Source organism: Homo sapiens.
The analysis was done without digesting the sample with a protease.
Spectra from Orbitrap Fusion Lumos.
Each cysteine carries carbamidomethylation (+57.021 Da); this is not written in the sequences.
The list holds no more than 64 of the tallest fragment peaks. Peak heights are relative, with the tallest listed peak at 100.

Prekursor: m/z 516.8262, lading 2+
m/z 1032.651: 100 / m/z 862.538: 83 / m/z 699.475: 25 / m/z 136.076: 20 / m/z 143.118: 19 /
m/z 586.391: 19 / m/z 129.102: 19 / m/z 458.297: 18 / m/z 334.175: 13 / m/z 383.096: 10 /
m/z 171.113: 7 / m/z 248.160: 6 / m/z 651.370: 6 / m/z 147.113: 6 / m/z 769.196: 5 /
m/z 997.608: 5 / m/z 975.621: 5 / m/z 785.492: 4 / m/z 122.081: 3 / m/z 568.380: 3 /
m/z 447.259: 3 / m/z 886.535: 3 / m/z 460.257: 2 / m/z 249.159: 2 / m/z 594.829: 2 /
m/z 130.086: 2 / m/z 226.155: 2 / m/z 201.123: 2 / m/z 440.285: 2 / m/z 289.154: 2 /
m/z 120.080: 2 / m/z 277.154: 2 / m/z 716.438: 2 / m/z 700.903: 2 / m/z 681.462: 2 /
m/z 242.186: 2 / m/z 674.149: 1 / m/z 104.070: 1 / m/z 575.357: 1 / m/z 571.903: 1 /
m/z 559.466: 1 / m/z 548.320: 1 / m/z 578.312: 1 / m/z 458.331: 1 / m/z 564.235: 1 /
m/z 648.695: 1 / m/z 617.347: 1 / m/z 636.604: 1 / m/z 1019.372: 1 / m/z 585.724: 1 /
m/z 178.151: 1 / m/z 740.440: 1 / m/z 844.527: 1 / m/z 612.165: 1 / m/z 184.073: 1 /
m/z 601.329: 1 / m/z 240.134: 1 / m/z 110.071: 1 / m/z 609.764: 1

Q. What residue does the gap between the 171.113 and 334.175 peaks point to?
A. The match is tyrosine (Y): gap 163.062, residue mass 163.063.

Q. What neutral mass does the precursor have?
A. (m/z − 1.00728) × 2 = 1031.638 Da.

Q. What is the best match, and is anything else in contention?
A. GLYLKPITK
Probability: 0.99

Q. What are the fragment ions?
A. y1-H2O at 129.102, y1-NH3 at 130.086, immonium Y at 136.076, a2 at 143.118, y1 at 147.113, b2 at 171.113, internal KP at 226.155, internal LK at 242.186, y2 at 248.160, internal LY-CO at 249.159, internal LY at 277.154, b3 at 334.175, y4-H2O at 440.285, b4 at 447.259, y4 at 458.297, y5-H2O at 568.380, b5 at 575.357, y5 at 586.391, y6-H2O at 681.462, y6 at 699.475, b7 at 785.492, y7-H2O at 844.527, y7 at 862.538, b8 at 886.535, y8 at 975.621

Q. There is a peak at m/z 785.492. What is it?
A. m/z 785.492 is labelled b7, which refers to the first 7 residues (GLYLKPI), charge 1+.

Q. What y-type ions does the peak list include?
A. y1, y2, y4, y5, y6, y7 and y8.